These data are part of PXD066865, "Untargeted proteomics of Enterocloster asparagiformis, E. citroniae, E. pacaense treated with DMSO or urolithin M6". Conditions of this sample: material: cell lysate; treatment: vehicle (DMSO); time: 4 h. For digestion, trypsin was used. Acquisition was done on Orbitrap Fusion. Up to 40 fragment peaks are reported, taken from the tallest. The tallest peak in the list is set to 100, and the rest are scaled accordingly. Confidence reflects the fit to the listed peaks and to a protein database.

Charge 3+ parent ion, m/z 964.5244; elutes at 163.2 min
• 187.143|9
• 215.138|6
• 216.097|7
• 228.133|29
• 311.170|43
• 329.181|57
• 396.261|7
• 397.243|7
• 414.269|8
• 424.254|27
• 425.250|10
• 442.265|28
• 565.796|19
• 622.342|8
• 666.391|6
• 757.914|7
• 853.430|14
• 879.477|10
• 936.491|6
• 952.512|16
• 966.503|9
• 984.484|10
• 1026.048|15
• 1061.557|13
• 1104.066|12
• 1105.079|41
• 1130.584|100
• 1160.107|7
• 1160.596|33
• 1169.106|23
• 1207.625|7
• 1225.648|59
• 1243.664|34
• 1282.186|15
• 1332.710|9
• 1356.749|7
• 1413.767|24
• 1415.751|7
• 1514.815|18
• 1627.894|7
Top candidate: INTILQSAFFELTGIIPAEKANELMK
P(correct): 0.99
Alternative assignments: n/a
Formula: C132H215N31O39S
Share of listed intensity explained: 86%
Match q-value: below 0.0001
Stretches of unproven order: I1-N2, F10-E11, P17-K26
Identified fragments: 1130.58 y10, 565.80 y10^2, 1243.66 y11, 622.34 y11^2, 1356.75 y12, 1413.77 y13, 1514.82 y14, 757.91 y14^2, 1627.89 y15, 952.51 y17^2, 1026.05 y18^2, 1061.56 y19^2, 1105.08 y20^2, 1169.11 y21^2, 1225.65 y22^2, 1282.19 y23^2, 1332.71 y24^2, 228.13 b2, 329.18 b3, 442.27 b4, 1160.11 y21-H2O^2, 1160.60 y21-NH3^2, 311.17 b3-H2O, 424.25 b4-H2O, 414.27 a4, 187.14 int. TI-CO, 215.14 int. TI, 216.10 int. NT